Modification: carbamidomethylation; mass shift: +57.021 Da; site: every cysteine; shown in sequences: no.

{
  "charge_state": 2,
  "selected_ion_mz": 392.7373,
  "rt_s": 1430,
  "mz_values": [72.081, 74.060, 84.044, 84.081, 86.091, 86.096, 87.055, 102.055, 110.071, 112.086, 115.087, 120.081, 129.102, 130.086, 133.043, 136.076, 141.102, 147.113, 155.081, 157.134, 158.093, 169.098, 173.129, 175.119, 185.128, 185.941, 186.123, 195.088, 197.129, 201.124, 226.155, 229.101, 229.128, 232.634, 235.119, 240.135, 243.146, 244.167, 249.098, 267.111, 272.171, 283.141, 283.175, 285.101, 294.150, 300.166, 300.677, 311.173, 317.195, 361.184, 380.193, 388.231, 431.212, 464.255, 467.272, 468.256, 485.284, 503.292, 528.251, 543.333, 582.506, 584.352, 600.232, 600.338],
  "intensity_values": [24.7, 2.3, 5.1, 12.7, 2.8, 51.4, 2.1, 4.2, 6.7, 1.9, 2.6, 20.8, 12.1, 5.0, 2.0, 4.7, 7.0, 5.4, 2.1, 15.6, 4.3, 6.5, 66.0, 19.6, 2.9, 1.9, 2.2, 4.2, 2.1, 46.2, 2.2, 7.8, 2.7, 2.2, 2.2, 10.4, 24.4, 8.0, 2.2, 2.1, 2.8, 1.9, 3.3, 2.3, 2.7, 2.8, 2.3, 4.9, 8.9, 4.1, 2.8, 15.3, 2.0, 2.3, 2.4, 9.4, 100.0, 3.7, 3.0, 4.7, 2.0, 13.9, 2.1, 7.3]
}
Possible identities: {"SLVPAAAR": "99%"}
Elemental formula: C34H61N11O10
Intensity explained: 68%
Precursor neutral mass: 783.460 Da
Order taken from the database: S1-L2
Fragment matches: 72.081 imm V | 86.096 imm L/I | 112.086 imm R-NH3 | 141.102 int. PA-CO | 158.093 y_1-NH3 | 169.098 int. PA | 173.129 a_2 | 175.119 y_1 | 197.129 int. VP | 201.124 b_2 | 229.128 y_2-NH3 | 240.135 int. PAA | 243.146 y_5(2+) | 300.166 y_3-NH3 | 311.173 int. PAAA | 317.195 y_3 | 388.231 y_4 | 468.256 y_5-NH3 | 485.284 y_5 | 584.352 y_6

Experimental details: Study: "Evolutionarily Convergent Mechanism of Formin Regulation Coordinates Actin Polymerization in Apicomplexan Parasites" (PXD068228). The sample was prepared from Toxoplasma gondii ME49. Conditions of this sample: strain: ME49; extract: in-gel tryptic digest. Proteins were subjected to digestion with trypsin. Mass spectrometer: Orbitrap Eclipse.